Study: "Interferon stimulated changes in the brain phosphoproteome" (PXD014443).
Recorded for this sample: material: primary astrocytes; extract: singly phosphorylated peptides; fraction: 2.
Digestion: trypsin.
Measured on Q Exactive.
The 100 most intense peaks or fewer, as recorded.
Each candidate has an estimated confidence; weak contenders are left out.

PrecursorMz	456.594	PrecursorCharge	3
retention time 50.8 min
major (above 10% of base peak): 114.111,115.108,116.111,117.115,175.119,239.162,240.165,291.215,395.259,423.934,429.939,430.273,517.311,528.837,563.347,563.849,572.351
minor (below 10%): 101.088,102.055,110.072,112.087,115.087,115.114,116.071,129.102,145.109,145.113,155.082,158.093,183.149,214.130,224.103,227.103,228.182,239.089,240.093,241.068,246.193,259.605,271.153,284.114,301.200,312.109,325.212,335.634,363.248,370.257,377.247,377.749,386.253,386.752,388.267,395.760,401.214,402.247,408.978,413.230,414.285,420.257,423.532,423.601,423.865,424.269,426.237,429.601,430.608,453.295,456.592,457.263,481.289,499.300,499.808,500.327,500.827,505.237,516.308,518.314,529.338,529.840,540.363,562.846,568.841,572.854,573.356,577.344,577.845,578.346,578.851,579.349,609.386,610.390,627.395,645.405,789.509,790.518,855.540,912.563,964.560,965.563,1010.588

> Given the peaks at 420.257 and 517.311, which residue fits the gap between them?
That is a gap of 97.054, so it matches proline (P) (residue mass 97.053).

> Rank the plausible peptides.
#1 (+144.10)-S(+79.97)GPIK(+144.10)PEK(+144.10): very strong

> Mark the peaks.
102.06  E immonium
114.11  tag reporter
115.11  tag reporter
115.11  tag reporter
116.11  tag reporter
117.12  tag reporter
145.11  tag ion
271.15  b2-H3PO4
284.11  a1
291.22  y1
312.11  b1
377.25  b5-H3PO4^2
377.75  b5-H3PO4^2 isotope
386.25  y4-H2O^2
386.75  y4-H2O^2 isotope
395.26  y4^2
395.76  y4^2 isotope
402.25  y2-H2O
420.26  y2
423.93  prec-H3PO4^3
424.27  prec-H3PO4^3 isotope
426.24  b5^2
456.59  prec^3
481.29  b4-H3PO4
499.30  y3-H2O
500.33  y6^2
500.83  y6^2 isotope
517.31  y3
518.31  y3 isotope
528.84  y7^2
529.34  y7^2 isotope
529.84  y7^2 2nd isotope
540.36  GPIK(+144.10) internal
789.51  y4
790.52  y4 isotope